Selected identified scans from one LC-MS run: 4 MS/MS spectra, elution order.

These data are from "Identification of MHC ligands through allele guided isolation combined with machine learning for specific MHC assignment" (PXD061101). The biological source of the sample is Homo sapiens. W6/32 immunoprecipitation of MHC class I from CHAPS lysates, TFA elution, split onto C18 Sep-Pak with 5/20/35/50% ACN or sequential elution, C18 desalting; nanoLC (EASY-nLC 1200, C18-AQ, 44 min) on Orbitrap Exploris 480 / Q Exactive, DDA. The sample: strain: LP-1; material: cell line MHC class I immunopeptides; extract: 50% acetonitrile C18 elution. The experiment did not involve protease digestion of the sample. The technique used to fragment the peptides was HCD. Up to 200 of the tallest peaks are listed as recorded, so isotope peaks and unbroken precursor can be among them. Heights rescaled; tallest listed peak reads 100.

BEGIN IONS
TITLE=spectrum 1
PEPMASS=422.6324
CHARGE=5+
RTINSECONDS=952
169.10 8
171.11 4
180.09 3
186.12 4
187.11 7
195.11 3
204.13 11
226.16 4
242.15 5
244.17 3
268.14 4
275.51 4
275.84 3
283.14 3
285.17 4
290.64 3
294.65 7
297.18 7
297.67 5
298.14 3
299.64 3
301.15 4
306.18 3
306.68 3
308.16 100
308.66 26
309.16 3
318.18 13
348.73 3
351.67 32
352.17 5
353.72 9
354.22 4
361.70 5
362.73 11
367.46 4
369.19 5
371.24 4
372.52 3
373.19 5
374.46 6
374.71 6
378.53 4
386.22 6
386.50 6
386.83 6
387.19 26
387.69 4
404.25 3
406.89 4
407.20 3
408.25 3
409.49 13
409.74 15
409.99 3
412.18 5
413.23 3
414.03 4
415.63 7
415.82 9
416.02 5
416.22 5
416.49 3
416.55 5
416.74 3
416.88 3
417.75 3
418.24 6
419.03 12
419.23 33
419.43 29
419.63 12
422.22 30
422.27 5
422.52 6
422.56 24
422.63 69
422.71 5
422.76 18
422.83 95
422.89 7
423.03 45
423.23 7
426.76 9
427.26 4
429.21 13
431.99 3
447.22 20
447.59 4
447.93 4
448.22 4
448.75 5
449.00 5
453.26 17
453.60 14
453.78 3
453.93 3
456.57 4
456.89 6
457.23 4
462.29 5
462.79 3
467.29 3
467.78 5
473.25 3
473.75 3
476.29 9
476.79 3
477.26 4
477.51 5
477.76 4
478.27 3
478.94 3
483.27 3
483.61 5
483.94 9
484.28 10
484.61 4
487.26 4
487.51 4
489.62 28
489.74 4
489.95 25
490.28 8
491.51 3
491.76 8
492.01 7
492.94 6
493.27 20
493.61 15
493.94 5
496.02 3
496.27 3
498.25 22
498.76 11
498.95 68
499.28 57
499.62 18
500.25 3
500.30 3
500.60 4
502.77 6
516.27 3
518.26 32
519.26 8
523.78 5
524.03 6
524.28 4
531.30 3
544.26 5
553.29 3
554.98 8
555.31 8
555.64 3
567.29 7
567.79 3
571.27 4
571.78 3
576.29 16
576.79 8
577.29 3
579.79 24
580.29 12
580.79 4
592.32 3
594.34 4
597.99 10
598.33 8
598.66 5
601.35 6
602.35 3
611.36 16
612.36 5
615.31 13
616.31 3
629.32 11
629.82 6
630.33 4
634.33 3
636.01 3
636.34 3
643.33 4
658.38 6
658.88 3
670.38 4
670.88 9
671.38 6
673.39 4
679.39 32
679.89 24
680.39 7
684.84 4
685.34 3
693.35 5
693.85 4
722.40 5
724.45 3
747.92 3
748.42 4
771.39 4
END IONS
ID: QRTPKIQVYSRHPAENGK
Reliability: 99%
Annotated peaks: 169.10 -> internal PA; 186.12 -> y2-H2O; 187.11 -> y2-NH3; 204.13 -> y2; 226.16 -> internal PK; 242.15 -> internal IQ; 268.14 -> b2-NH3; 285.17 -> b2; 297.18 -> b5-H2O++; 297.67 -> b5-NH3++; 298.14 -> internal PAE; 299.64 -> y6-NH3++; 301.15 -> y3-NH3; 306.18 -> b5++; 308.16 -> y6++; 308.66 -> y6++ isotope; 309.16 -> y6++ 2nd isotope; 318.18 -> y3; 353.72 -> b6-H2O++; 362.73 -> b6++; 369.19 -> b3-NH3; 386.22 -> b3; 412.18 -> internal PAEN; 417.75 -> b7-H2O++; 418.24 -> b7-NH3++; 419.03 -> parent-H2O^5; 419.23 -> parent-NH3^5; 419.43 -> parent-NH3^5 isotope; 419.63 -> parent-NH3^5 2nd isotope; 422.63 -> parent^5; 422.83 -> parent^5 isotope; 423.03 -> parent^5 2nd isotope; 423.23 -> parent^5 3rd isotope; 426.76 -> b7++; 427.26 -> b7++ isotope; 429.21 -> y4-H2O; 447.22 -> y4; 448.22 -> y4 isotope; 453.26 -> b11+++; 453.60 -> b11+++ isotope; 453.93 -> b11+++ 2nd isotope; 467.29 -> b8-H2O++; 467.78 -> b8-NH3++; 476.29 -> b8++; 476.79 -> b8++ isotope; 483.27 -> b4; 489.74 -> y9-NH3++; 498.25 -> y9++; 498.76 -> y9++ isotope; 498.95 -> b12+++; 499.28 -> b12+++ isotope; 499.62 -> b12+++ 2nd isotope; 518.26 -> y5; 519.26 -> y5 isotope; 531.30 -> b13+++; 544.26 -> internal YSRH; 554.98 -> b14+++; 555.31 -> b14+++ isotope; 555.64 -> b14+++ 2nd isotope; 571.27 -> y10-NH3++; 571.78 -> y10-NH3++ isotope; 579.79 -> y10++; 580.29 -> y10++ isotope; 580.79 -> y10++ 2nd isotope; 594.34 -> b5-NH3; 597.99 -> b15+++; 598.33 -> b15+++ isotope; 598.66 -> b15+++ 2nd isotope; 611.36 -> b5; 612.36 -> b5 isotope; 615.31 -> y6; 616.31 -> y6 isotope; 629.32 -> y11++; 629.82 -> y11++ isotope; 630.33 -> y11++ 2nd isotope; 636.01 -> b16+++; 636.34 -> b16+++ isotope; 670.38 -> b11-H2O++; 670.88 -> b11-NH3++; 671.38 -> b11-NH3++ isotope; 679.39 -> b11++; 679.89 -> b11++ isotope; 680.39 -> b11++ 2nd isotope; 684.84 -> y12-NH3++; 685.34 -> y12-NH3++ isotope; 693.35 -> y12++; 693.85 -> y12++ isotope; 724.45 -> b6; 747.92 -> b12++; 748.42 -> b12++ isotope

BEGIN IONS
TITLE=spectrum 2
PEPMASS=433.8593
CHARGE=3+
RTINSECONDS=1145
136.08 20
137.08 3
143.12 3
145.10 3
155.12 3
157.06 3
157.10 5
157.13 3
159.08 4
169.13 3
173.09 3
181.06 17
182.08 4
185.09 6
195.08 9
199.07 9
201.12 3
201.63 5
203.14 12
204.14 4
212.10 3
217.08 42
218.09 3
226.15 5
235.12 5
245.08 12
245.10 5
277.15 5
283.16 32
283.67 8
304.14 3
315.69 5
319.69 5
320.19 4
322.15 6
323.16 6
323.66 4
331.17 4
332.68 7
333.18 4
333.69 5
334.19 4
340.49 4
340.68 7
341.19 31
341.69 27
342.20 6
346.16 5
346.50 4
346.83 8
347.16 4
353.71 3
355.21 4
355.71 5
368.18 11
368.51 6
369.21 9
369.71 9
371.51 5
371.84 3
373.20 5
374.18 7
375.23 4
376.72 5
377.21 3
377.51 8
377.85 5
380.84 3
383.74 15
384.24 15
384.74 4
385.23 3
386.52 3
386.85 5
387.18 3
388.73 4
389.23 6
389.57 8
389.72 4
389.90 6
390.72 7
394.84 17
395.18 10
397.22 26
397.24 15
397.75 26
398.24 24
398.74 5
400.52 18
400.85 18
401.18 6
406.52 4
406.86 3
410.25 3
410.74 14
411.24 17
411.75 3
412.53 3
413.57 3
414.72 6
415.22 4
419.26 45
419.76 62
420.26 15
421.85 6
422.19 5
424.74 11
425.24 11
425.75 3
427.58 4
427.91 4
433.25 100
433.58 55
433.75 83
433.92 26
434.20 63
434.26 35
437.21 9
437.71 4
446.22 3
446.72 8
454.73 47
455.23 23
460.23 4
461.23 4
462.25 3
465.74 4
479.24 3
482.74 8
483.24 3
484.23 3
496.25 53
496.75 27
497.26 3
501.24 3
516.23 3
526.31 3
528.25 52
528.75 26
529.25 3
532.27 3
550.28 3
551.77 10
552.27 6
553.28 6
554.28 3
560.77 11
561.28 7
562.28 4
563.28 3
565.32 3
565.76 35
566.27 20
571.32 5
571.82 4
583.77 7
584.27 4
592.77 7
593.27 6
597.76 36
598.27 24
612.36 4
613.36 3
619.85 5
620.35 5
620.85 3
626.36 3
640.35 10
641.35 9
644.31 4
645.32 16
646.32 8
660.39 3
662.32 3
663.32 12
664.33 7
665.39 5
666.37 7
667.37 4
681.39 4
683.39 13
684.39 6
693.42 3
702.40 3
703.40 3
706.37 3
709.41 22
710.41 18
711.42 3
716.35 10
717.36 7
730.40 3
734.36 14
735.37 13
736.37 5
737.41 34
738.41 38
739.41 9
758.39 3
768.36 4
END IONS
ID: DEM[Oxidation]DLDRRAY
Reliability: 99%
Annotated peaks: 136.08 -> imm Y; 137.08 -> imm Y isotope; 182.08 -> y1; 217.08 -> a2; 218.09 -> a2 isotope; 245.08 -> b2; 283.16 -> y4++; 283.67 -> y4++ isotope; 340.68 -> y5++; 397.22 -> y6++; 412.53 -> parent-CH4SO+++; 446.22 -> y7-NH3++; 454.73 -> y7++; 455.23 -> y7++ isotope; 496.25 -> y8-CH4SO++; 496.75 -> y8-CH4SO++ isotope; 497.26 -> y8-CH4SO++ 2nd isotope; 528.25 -> y8++; 528.75 -> y8++ isotope; 529.25 -> y8++ 2nd isotope; 560.77 -> y9-CH4SO++; 561.28 -> y9-CH4SO++ isotope; 565.32 -> y4; 583.77 -> y9-H2O++; 584.27 -> y9-H2O++ isotope; 592.77 -> y9++; 593.27 -> y9++ isotope; 663.32 -> y5-NH3; 664.33 -> y5-NH3 isotope

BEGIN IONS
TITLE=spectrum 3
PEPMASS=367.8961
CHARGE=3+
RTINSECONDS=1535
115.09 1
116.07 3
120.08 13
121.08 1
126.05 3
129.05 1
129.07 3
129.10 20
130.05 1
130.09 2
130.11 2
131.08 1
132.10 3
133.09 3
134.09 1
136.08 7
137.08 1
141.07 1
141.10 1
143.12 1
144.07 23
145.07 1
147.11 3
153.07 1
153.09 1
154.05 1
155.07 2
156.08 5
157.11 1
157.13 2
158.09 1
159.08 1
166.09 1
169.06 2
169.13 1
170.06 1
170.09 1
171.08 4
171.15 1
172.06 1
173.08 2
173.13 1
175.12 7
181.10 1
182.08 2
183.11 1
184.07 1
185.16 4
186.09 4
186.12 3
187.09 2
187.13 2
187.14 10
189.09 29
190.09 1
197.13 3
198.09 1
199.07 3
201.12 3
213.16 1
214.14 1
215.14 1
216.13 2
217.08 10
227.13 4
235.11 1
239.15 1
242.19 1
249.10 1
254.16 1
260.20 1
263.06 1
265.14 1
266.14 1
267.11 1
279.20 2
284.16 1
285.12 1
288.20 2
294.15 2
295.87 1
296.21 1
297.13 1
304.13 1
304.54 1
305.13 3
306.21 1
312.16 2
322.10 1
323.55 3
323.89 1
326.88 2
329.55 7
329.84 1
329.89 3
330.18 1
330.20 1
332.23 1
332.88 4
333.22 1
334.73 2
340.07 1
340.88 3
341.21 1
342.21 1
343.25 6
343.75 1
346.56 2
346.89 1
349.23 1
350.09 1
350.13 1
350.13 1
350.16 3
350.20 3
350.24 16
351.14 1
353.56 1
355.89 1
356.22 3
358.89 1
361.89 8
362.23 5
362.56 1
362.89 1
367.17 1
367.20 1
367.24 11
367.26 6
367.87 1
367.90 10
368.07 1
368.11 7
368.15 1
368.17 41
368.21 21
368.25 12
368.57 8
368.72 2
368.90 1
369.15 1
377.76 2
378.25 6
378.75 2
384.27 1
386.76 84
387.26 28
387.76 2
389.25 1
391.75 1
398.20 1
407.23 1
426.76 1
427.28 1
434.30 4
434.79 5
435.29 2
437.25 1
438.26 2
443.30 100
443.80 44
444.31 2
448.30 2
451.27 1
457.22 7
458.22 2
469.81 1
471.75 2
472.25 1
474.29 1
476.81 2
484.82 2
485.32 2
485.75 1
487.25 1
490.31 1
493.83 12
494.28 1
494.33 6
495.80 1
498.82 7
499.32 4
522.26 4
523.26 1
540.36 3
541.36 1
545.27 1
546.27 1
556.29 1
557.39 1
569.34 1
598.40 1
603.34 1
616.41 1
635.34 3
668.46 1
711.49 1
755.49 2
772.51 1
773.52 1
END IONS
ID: DTISKIRLR
Reliability: 99%
Annotated peaks: 157.11 -> y1-H2O; 158.09 -> y1-NH3; 173.13 -> internal IS-CO; 175.12 -> y1; 183.11 -> internal IS-H2O; 187.14 -> internal TI-CO; 189.09 -> a2; 190.09 -> a2 isotope; 197.13 -> internal TI-H2O; 199.07 -> b2-H2O; 201.12 -> internal IS; 214.14 -> y3-NH3++; 215.14 -> internal TI; 216.13 -> internal SK; 217.08 -> b2; 242.19 -> internal KI; 279.20 -> y4++; 288.20 -> y2; 295.87 -> y7+++; 296.21 -> y7+++ isotope; 312.16 -> b3-H2O; 329.55 -> y8+++; 329.89 -> y8+++ isotope; 334.73 -> y5-NH3++; 343.25 -> y5++; 343.75 -> y5++ isotope; 361.89 -> parent-H2O+++; 362.23 -> parent-H2O+++ isotope; 367.90 -> parent+++; 377.76 -> y6-H2O++; 378.25 -> y6-NH3++; 378.75 -> y6-NH3++ isotope; 386.76 -> y6++; 387.26 -> y6++ isotope; 387.76 -> y6++ 2nd isotope; 427.28 -> y3-NH3; 434.30 -> y7-H2O++; 434.79 -> y7-NH3++; 435.29 -> y7-NH3++ isotope; 443.30 -> y7++; 443.80 -> y7++ isotope; 444.31 -> y7++ 2nd isotope; 484.82 -> y8-H2O++; 485.32 -> internal SKIR; 493.83 -> y8++; 494.33 -> y8++ isotope; 540.36 -> y4-NH3; 541.36 -> y4-NH3 isotope; 557.39 -> y4; 668.46 -> y5-NH3; 755.49 -> y6-NH3; 772.51 -> y6; 773.52 -> y6 isotope

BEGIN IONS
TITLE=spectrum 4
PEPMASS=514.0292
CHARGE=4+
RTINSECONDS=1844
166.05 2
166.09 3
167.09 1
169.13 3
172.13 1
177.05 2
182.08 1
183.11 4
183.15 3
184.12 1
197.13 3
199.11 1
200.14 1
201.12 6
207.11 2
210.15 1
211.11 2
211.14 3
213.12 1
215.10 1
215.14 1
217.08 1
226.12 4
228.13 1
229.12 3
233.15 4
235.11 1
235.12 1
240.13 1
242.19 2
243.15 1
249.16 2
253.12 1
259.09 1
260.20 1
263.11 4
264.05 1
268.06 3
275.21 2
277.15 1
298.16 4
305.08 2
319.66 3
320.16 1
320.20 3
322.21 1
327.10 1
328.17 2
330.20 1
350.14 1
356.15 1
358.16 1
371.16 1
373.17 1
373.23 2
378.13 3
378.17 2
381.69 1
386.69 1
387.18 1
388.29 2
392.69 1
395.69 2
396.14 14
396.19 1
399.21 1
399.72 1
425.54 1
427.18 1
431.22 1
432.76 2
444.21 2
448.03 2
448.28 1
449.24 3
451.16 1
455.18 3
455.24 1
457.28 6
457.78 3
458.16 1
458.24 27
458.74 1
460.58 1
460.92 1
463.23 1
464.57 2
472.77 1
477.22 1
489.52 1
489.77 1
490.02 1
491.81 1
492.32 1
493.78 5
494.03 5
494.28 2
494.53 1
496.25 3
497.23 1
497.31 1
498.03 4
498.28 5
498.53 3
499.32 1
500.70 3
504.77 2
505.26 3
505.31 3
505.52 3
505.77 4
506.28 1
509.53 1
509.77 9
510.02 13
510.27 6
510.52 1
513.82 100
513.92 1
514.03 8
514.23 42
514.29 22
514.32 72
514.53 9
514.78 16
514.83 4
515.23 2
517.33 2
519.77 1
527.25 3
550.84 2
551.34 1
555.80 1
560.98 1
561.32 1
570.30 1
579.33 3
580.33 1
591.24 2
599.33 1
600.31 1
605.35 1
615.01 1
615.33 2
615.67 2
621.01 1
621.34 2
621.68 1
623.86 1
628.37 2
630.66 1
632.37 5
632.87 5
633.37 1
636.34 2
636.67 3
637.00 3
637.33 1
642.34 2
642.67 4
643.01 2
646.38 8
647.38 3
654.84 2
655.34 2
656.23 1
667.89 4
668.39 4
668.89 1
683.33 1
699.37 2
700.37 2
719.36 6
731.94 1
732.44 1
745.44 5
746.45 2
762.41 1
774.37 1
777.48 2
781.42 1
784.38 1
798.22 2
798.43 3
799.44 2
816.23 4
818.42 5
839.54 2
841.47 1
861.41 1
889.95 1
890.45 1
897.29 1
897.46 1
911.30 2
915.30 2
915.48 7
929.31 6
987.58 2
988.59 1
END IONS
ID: KEDAM[Oxidation]KAYINKVEELKK
Reliability: 99%
Annotated peaks: 240.13 -> b2-H2O; 275.21 -> y2; 356.15 -> b3-NH3; 373.17 -> b3; 373.23 -> y6++; 386.69 -> b7-H2O++; 387.18 -> b7-NH3++; 388.29 -> y3; 395.69 -> b7++; 427.18 -> b4-NH3; 444.21 -> b4; 477.22 -> b8++; 498.03 -> parent-CH4SO++++; 498.28 -> parent-CH4SO++++ isotope; 498.53 -> parent-CH4SO++++ 2nd isotope; 499.32 -> y4-H2O; 509.53 -> parent-H2O++++; 509.77 -> parent-NH3++++; 510.02 -> parent-NH3++++ isotope; 510.27 -> parent-NH3++++ 2nd isotope; 510.52 -> parent-NH3++++ 3rd isotope; 514.03 -> parent++++; 517.33 -> y4; 527.25 -> b5-CH4SO; 550.84 -> y9++; 551.34 -> y9++ isotope; 560.98 -> y14+++; 561.32 -> y14+++ isotope; 591.24 -> b5; 599.33 -> y15+++; 623.86 -> y10-NH3++; 628.37 -> y5-H2O; 632.37 -> y10++; 632.87 -> y10++ isotope; 633.37 -> y10++ 2nd isotope; 636.34 -> b16+++; 636.67 -> b16+++ isotope; 637.00 -> b16+++ 2nd isotope; 637.33 -> b16+++ 3rd isotope; 642.34 -> y16+++; 642.67 -> y16+++ isotope; 643.01 -> y16+++ 2nd isotope; 646.38 -> y5; 647.38 -> y5 isotope; 654.84 -> b11++; 655.34 -> b6-CH4SO; 667.89 -> y11++; 668.39 -> y11++ isotope; 668.89 -> y11++ 2nd isotope; 731.94 -> y12++; 732.44 -> y12++ isotope; 745.44 -> y6; 746.45 -> y6 isotope; 889.95 -> b15++; 890.45 -> b15++ isotope; 987.58 -> y8; 988.59 -> y8 isotope